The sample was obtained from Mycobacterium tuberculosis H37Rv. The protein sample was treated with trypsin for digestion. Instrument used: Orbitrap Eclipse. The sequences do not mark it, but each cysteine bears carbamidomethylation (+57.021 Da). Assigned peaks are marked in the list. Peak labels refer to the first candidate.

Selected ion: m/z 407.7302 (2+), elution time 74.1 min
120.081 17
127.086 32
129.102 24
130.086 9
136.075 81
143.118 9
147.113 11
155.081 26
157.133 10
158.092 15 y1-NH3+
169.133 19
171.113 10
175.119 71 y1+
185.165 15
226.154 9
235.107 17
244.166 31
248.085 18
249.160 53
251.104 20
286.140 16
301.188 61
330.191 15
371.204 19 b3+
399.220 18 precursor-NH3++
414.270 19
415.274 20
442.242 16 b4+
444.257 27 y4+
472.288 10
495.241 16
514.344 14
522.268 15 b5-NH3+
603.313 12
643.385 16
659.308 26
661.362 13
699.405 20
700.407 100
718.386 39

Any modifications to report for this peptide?
No, there is none to report.

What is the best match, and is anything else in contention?
RVDAPTR
Confidence: 95%

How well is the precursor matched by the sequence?
We calculate m/z 407.7301, so the error is +0.2 ppm.

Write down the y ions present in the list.
y1 and y4.